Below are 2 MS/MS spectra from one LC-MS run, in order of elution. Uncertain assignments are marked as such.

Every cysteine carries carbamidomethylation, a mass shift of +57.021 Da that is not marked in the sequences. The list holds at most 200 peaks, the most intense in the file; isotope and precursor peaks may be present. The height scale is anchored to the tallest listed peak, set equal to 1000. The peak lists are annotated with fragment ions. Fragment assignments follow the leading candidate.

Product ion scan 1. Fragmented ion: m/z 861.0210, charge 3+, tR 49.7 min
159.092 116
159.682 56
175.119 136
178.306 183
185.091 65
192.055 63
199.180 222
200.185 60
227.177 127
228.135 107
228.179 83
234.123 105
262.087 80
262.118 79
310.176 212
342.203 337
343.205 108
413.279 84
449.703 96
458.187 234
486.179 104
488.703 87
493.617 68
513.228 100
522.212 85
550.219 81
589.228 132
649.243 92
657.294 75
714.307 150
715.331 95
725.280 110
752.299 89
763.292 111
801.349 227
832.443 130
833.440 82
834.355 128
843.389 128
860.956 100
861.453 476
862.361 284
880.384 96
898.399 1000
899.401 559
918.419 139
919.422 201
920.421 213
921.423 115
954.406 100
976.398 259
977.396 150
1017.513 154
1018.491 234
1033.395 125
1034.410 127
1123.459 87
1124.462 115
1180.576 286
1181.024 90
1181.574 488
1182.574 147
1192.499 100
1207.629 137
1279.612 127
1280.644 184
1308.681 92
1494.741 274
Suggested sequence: not identified

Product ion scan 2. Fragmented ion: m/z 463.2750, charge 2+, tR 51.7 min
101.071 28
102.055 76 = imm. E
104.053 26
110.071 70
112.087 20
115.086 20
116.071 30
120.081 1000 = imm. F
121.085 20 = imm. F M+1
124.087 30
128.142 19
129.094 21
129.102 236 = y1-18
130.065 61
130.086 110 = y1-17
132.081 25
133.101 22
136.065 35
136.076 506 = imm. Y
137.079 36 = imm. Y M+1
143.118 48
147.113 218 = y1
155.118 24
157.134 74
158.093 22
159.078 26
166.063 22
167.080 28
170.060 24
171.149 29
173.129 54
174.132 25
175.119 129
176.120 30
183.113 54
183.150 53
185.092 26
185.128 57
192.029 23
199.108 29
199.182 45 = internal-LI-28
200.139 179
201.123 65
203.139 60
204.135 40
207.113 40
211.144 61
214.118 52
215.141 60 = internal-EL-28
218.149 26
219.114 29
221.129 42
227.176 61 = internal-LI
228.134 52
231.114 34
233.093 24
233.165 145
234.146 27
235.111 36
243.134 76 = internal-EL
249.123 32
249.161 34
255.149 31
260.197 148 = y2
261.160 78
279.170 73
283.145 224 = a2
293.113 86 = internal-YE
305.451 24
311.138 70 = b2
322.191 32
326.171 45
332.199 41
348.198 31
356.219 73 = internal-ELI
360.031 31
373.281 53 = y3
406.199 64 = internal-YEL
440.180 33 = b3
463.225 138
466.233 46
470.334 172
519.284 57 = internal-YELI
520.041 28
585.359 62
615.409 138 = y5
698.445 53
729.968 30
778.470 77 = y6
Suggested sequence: FYELILK
Assignment confidence: possible, 40%
Runners-up: FYELLIK, possible, 40%

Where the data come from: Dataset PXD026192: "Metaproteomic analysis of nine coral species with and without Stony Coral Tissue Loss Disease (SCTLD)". Experimental condition: organism: Colpophyllia natans; material: coral nubbin (tissue with skeleton). The peptides come from proteins digested with trypsin. Analysis was carried out on Orbitrap Fusion Lumos.